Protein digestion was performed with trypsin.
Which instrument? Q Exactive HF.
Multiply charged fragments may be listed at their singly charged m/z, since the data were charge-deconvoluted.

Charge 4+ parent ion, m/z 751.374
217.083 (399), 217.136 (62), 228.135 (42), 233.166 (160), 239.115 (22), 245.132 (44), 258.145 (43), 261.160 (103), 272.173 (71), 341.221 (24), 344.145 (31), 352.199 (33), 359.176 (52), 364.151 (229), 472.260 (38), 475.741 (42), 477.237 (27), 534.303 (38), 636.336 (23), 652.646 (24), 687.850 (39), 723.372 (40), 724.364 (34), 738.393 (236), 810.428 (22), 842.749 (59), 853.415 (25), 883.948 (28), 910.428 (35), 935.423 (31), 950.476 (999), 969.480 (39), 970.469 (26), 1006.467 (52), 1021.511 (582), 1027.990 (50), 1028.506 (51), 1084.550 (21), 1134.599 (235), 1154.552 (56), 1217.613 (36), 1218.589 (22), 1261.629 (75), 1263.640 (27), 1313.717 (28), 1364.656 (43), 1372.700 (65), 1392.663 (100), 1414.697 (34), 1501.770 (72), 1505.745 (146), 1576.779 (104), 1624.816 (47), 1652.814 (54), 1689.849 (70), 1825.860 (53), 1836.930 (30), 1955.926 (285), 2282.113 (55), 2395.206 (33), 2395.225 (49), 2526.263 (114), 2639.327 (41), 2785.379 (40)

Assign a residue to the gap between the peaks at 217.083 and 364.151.
Difference 147.068, in line with phenylalanine (F) (residue mass 147.068).

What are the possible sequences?
SEFIMLNLVHETTDTHLAPDGFYVPR
Confidence: confident

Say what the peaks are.
m/z 217.08: b2
m/z 217.14: IM-CO internal
m/z 228.14: LN internal
m/z 233.17: FI-CO internal
m/z 239.12: TH internal
m/z 245.13: IM internal
m/z 261.16: FI internal
m/z 272.17: y2
m/z 341.22: LNL internal
m/z 352.20: THL internal
m/z 359.18: MLN internal
m/z 364.15: b3
m/z 472.26: IMLN internal
m/z 475.74: y8++
m/z 477.24: b4
m/z 534.30: y4
m/z 636.34: y11++
m/z 652.65: y17+++
m/z 723.37: y19+++
m/z 738.39: y6
m/z 842.75: y22+++
m/z 853.42: y7
m/z 950.48: y8
m/z 969.48: y17-H2O++
m/z 1021.51: y9
m/z 1027.99: y18++
m/z 1084.55: y19++
m/z 1134.60: y10
m/z 1263.64: y22++
m/z 1372.70: y12
m/z 1414.70: b12
m/z 1689.85: y15
m/z 1955.93: y17
m/z 2282.11: y20
m/z 2395.21: y21
m/z 2526.26: y22
m/z 2639.33: y23